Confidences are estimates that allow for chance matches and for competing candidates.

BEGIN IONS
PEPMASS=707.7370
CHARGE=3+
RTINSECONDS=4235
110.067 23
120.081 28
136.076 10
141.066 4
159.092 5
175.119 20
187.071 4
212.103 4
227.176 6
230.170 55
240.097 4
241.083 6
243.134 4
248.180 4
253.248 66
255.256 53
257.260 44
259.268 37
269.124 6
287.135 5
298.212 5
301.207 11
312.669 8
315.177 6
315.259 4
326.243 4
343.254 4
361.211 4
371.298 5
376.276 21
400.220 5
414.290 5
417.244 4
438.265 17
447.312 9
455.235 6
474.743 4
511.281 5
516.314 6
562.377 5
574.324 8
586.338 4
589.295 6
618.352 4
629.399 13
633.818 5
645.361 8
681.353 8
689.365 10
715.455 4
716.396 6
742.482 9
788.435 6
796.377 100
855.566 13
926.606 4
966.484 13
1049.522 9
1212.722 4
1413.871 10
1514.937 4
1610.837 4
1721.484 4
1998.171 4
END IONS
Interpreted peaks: 175.119 y1 +R; 417.244 y3 +LE; 516.314 y4 +V; 629.399 y5 +L; 742.482 y6 +I; 855.566 y7 +L; 926.606 y8 +A; 1212.722 y11 +GTQ; 301.207 b1 +[TMT6plex]-A; 438.265 b2 +H; 312.669 b4^2 +GE; 681.353 b5 +G; 796.377 b6 +D; 455.235 b7^2 +L; 966.484 b8 +G; 633.818 b11^2 +TQA; 287.135 y2-NH3; 400.220 y3-NH3; 474.743 b8-H2O^2; 1049.522 b9-H2O; 589.295 b10-H2O^2; 298.212 internal ALI; 326.243 internal ILV; 230.170 tag ion
Best hit: [TMT6plex]-AHGEGDLGTQALILVLER
Match confidence: 99%
Chemical formula: C90[13C]4H158N25[15N]O29; Precursor error: +4.7 ppm; Share of listed intensity explained: 43%; Source protein: 3-hydroxyisobutyrate dehydrogenase-like 1, mitochondrial (KIW84_070474, A0A9D4VGU5); Protein positions: 307-324; Protein's organism: Pisum sativum; Measured neutral mass: 2120.189 Da

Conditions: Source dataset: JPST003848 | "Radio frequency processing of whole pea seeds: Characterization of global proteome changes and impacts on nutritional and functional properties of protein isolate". Organism(s): Lathyrus oleraceus subsp. oleraceus. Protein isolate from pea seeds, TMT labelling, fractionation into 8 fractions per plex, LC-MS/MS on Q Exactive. The sample: material: seed protein isolate. The enzyme used for digestion was trypsin. Analysis was carried out on Q Exactive.